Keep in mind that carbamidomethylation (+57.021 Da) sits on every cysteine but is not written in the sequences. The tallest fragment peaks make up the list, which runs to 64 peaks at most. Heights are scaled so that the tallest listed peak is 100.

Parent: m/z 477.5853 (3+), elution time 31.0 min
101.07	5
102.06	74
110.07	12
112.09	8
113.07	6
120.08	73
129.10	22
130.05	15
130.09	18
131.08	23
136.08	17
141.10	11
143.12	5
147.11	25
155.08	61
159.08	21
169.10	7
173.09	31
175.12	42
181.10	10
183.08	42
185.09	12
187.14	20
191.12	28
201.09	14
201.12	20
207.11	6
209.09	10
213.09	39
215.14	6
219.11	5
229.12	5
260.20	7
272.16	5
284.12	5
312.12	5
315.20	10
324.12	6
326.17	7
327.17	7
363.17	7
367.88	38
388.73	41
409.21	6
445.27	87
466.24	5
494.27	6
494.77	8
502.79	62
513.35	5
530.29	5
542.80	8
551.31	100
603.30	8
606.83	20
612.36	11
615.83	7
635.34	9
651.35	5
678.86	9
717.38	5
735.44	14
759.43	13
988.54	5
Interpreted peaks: 102.06 (a1), 112.09 (imm R-NH3), 120.08 (imm F), 173.09 (a2), 175.12 (y1), 183.08 (b2-H2O), 185.09 (int PD-CO), 201.09 (b2), 201.12 (int DI-CO), 213.09 (int PD), 229.12 (int DI), 312.12 (b3-H2O), 315.20 (y5²⁺), 326.17 (int PDI), 367.88 (y9³⁺), 388.73 (y6²⁺), 445.27 (y7²⁺), 494.27 (y8-NH3²⁺), 502.79 (y8²⁺), 542.80 (y9-NH3²⁺), 551.31 (y9²⁺), 606.83 (y10-H2O²⁺), 612.36 (y5-NH3), 615.83 (y10²⁺), 651.35 (y11²⁺), 759.43 (y6-NH3)
Likeliest peptide: EAEPDIFNAIRR (confidence 0.99)
Modifications: none
Chemical formula: C62H99N19O20
Mass error: +1.9 ppm
Explained intensity: 64%
Bond coverage: 8 of 11
From protein: Phosphoenolpyruvate carboxykinase (ATP) (pckA, B6EGP7)
Residues: 295-306
Species: Aliivibrio salmonicida
Neutral mass: 1429.734 Da
Order not fixed by the main ion series: N8-R11

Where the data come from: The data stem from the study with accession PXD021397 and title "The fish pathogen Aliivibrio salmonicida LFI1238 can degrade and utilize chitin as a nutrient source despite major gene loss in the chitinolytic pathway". This sample is of Aliivibrio salmonicida LFI1238 origin. Recorded for this sample: strain: LFI1238; medium: minimal medium with 1% beta-chitin as sole carbon source; time: mid-exponential phase. The enzyme used for digestion was trypsin. Acquisition details: instrument Q Exactive, fragmentation HCD.